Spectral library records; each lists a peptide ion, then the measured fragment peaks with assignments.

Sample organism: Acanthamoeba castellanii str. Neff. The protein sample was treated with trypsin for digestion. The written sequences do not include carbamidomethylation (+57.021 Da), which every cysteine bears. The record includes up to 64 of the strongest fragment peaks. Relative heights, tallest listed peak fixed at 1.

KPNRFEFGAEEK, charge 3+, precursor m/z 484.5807
101.108 (I=0.018) [a1], 102.055 (I=0.058) [immonium E], 115.087 (I=0.015), 120.081 (I=0.039) [immonium F], 129.066 (I=0.010) [internal-GA], 129.102 (I=0.175) [y1-H2O], 130.086 (I=0.071) [y1-NH3], 147.113 (I=0.095) [y1], 240.134 (I=0.030), 244.166 (I=0.032)
258.145 (I=0.091) [y2-H2O], 259.092 (I=0.010) [internal-EE], 276.155 (I=0.074) [y2], 368.204 (I=0.011) [internal-PNR], 387.188 (I=0.018) [y3-H2O], 476.233 (I=0.011) [y4], 510.275 (I=0.014), 524.272 (I=0.032) [b9++], 524.760 (I=0.021), 533.256 (I=0.026) [y5]
644.313 (I=0.066) [b11-H2O++], 644.805 (I=0.014) [b11-NH3++], 680.325 (I=0.036) [y6], 791.381 (I=0.030) [internal-PNRFEF], 848.404 (I=0.039), 891.448 (I=0.039), 919.442 (I=0.094), 951.434 (I=0.014), 956.437 (I=0.011) [y8], 959.472 (I=0.018) [b8-NH3]
967.455 (I=0.027), 976.496 (I=0.023) [b8], 1002.508 (I=0.020), 1020.493 (I=0.041), 1030.499 (I=0.033), 1047.538 (I=0.011) [b9], 1048.485 (I=0.170), 1131.561 (I=0.015), 1148.581 (I=0.022) [a10], 1149.532 (I=0.035)
1159.537 (I=0.049), 1176.576 (I=0.098) [b10], 1177.528 (I=0.100), 1195.543 (I=0.021), 1209.553 (I=0.016) [y10-NH3], 1226.578 (I=0.077) [y10], 1305.615 (I=0.118) [b11], 1323.632 (I=1.000) [y11], 1351.626 (I=0.011), 1434.701 (I=0.122)
1451.727 (I=0.120) [p], 1687.864 (I=0.012), 1834.926 (I=0.030)
Chance of being right: 0.99

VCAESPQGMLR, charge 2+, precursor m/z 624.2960
102.055 (I=0.055) [immonium E], 110.072 (I=0.072), 117.102 (I=0.184), 120.081 (I=0.031), 129.102 (I=0.113), 133.043 (I=0.053) [immonium C(cam)], 136.076 (I=0.161), 143.118 (I=0.119), 147.113 (I=0.040), 169.097 (I=0.067)
171.113 (I=0.078), 173.092 (I=0.109), 173.128 (I=0.027), 175.119 (I=0.129) [y1], 178.053 (I=0.059), 201.087 (I=0.110), 204.080 (I=0.059), 207.113 (I=0.031), 210.025 (I=0.416), 232.076 (I=0.069)
232.111 (I=0.116) [a2], 240.134 (I=0.105), 243.079 (I=0.097), 258.108 (I=0.154), 260.106 (I=0.242) [b2], 274.122 (I=0.055), 331.143 (I=0.064) [b3], 343.198 (I=0.074), 361.117 (I=0.081) [internal-CAE], 371.192 (I=0.040)
399.270 (I=0.028), 437.185 (I=0.034), 472.287 (I=0.126), 476.264 (I=0.043) [y4], 571.354 (I=0.051), 581.339 (I=0.029), 615.787 (I=0.034) [p-NH3++], 616.185 (I=0.075), 616.301 (I=0.031), 654.393 (I=0.046)
672.403 (I=0.149), 701.376 (I=0.415) [y6], 726.006 (I=0.036), 743.434 (I=0.039), 749.354 (I=0.038), 779.251 (I=0.404), 788.407 (I=0.473) [y7], 813.518 (I=0.038), 824.499 (I=0.062), 842.508 (I=0.408)
878.320 (I=0.392), 893.412 (I=0.054), 899.432 (I=0.038) [y8-H2O], 908.376 (I=0.036), 917.450 (I=0.429) [y8], 971.446 (I=0.027), 988.487 (I=1.000) [y9], 1014.453 (I=0.038), 1021.457 (I=0.060), 1048.424 (I=0.277)
1130.506 (I=0.056) [y10-H2O], 1148.522 (I=0.065) [y10], 1149.504 (I=0.027), 1425.629 (I=0.049)
Chance of being right: 0.99

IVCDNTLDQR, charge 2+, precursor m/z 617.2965
110.072 (I=0.040), 117.103 (I=0.019), 120.081 (I=0.052), 123.989 (I=0.018), 129.066 (I=0.022), 129.103 (I=0.074), 133.043 (I=0.110) [immonium C(cam)], 136.076 (I=0.033), 143.118 (I=0.036), 147.113 (I=0.023)
157.098 (I=0.024), 160.043 (I=0.015), 171.113 (I=0.035), 175.119 (I=0.086) [y1], 178.054 (I=0.042), 185.056 (I=0.015), 185.165 (I=0.435) [a2], 195.016 (I=0.020), 210.026 (I=0.308), 211.010 (I=0.019)
213.160 (I=0.142) [b2], 214.119 (I=0.035), 236.041 (I=0.023), 257.162 (I=0.018), 260.107 (I=0.021) [internal-VC], 276.065 (I=0.052) [internal-CD], 286.151 (I=0.021) [y2-NH3], 303.178 (I=0.347) [y2], 373.189 (I=0.017) [b3], 390.107 (I=0.029) [internal-CDN]
418.205 (I=0.075) [y3], 423.034 (I=0.031), 490.262 (I=0.017), 491.156 (I=0.023) [internal-CDNT], 494.200 (I=0.016), 502.216 (I=0.030) [y8-H2O++], 502.714 (I=0.043) [y8-NH3++], 531.288 (I=0.067) [y4], 560.756 (I=0.015) [y9++], 608.311 (I=0.018)
619.306 (I=0.061), 632.338 (I=0.092) [y5], 718.373 (I=0.085), 729.355 (I=0.036) [y6-NH3], 730.347 (I=0.042), 746.380 (I=0.216) [y6], 814.406 (I=0.067), 844.377 (I=0.028) [y7-NH3], 847.416 (I=0.077), 861.407 (I=0.296) [y7]
915.454 (I=0.042), 916.443 (I=0.028), 948.469 (I=0.062), 949.461 (I=0.028), 1003.426 (I=0.023) [y8-H2O], 1004.419 (I=0.082) [y8-NH3], 1005.409 (I=0.030), 1021.440 (I=1.000) [y8], 1062.515 (I=0.038), 1076.517 (I=0.022)
1120.504 (I=0.096) [y9], 1133.550 (I=0.052), 1134.536 (I=0.036), 1232.656 (I=0.095)
Chance of being right: 0.99

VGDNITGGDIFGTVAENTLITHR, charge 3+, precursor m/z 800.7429
101.071 (I=0.128), 120.081 (I=0.108) [immonium F], 172.072 (I=0.068), 175.119 (I=0.081) [y1], 187.144 (I=0.307) [internal-IT-CO], 210.025 (I=0.097), 215.139 (I=0.117) [internal-IT], 230.077 (I=0.060) [internal-DN], 255.109 (I=0.064), 287.098 (I=0.058) [internal-GDN]
331.124 (I=0.074) [internal-TGGD], 341.145 (I=0.053), 343.198 (I=0.132), 369.139 (I=0.057) [b4-NH3], 386.165 (I=0.095) [b4], 400.181 (I=0.055) [internal-GDNI], 413.225 (I=0.199) [y3], 444.209 (I=0.057) [internal-DNIT], 454.229 (I=0.132), 471.257 (I=0.116) [a5]
482.224 (I=0.050) [b5-NH3], 499.253 (I=0.086) [b5], 526.310 (I=0.125) [y4], 545.230 (I=0.110), 549.303 (I=0.172), 639.395 (I=0.072) [y5], 709.336 (I=0.097), 740.441 (I=0.076) [y6], 758.418 (I=0.068), 845.451 (I=0.058)
854.486 (I=0.199) [y7], 895.416 (I=0.057), 896.417 (I=0.113), 932.482 (I=0.093), 942.473 (I=0.100) [y18-H2O++], 951.033 (I=0.145), 951.506 (I=0.254), 951.990 (I=0.153), 983.527 (I=0.229) [y8], 1010.437 (I=0.088)
1011.440 (I=0.239), 1045.561 (I=0.073), 1054.563 (I=0.543) [y9], 1109.506 (I=0.064), 1110.509 (I=0.189), 1153.629 (I=0.106) [y10], 1229.585 (I=0.053) [b13-H2O], 1254.683 (I=0.063) [y11], 1257.580 (I=0.246), 1311.701 (I=0.326) [y12]
1314.772 (I=0.067), 1367.609 (I=0.254), 1385.629 (I=0.075), 1427.847 (I=0.121), 1440.742 (I=0.050) [y13-H2O], 1458.767 (I=0.312) [y13], 1558.896 (I=0.299), 1571.840 (I=0.060) [y14], 1671.982 (I=0.236), 1787.009 (I=0.170)
1800.929 (I=0.174) [y17], 1998.046 (I=0.105) [y19-NH3], 2015.075 (I=1.000) [y19], 2129.161 (I=0.330)
Chance of being right: 0.99

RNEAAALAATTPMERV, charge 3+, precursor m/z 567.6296
104.053 (I=0.040) [immonium M], 110.072 (I=0.066), 115.087 (I=0.029), 120.081 (I=0.058), 129.102 (I=0.211), 136.076 (I=0.074), 147.113 (I=0.048), 157.097 (I=0.065), 175.120 (I=0.130), 185.092 (I=0.077) [internal-TT-H2O]
199.181 (I=0.183), 201.124 (I=0.073), 203.102 (I=0.050) [internal-TT], 210.025 (I=0.120), 226.118 (I=0.058), 227.176 (I=0.057), 228.134 (I=0.029), 229.118 (I=0.059), 231.098 (I=0.058), 240.134 (I=0.029)
274.188 (I=0.034) [y2], 301.187 (I=0.134), 532.253 (I=0.100), 534.272 (I=0.067) [y4], 536.246 (I=0.064), 542.269 (I=0.129) [b5], 548.321 (I=0.092), 569.314 (I=0.029), 580.311 (I=0.033) [y11++], 585.311 (I=0.072) [a6]
598.334 (I=0.060), 613.305 (I=0.802) [b6], 631.323 (I=0.997) [y5], 649.367 (I=0.141), 688.347 (I=0.036), 698.394 (I=0.080) [a7], 726.389 (I=0.698) [b7], 732.372 (I=0.191) [y6], 748.436 (I=0.150), 769.432 (I=0.060) [a8]
797.423 (I=0.514) [b8], 807.383 (I=0.039), 808.419 (I=0.053), 827.423 (I=0.050), 833.418 (I=0.276) [y7], 840.470 (I=0.047) [a9], 846.384 (I=0.034), 868.461 (I=0.181) [b9], 877.478 (I=0.053), 886.448 (I=0.091) [y8-H2O]
904.455 (I=0.156) [y8], 908.436 (I=0.210), 951.504 (I=0.079) [b10-H2O], 957.477 (I=0.063) [y9-H2O], 959.464 (I=0.078), 975.490 (I=0.069) [y9], 977.478 (I=0.028), 978.509 (I=0.059), 1024.551 (I=0.036), 1052.553 (I=0.085) [b11-H2O]
1116.556 (I=0.120), 1123.531 (I=0.031), 1133.571 (I=1.000), 1839.948 (I=0.058)
Chance of being right: 0.99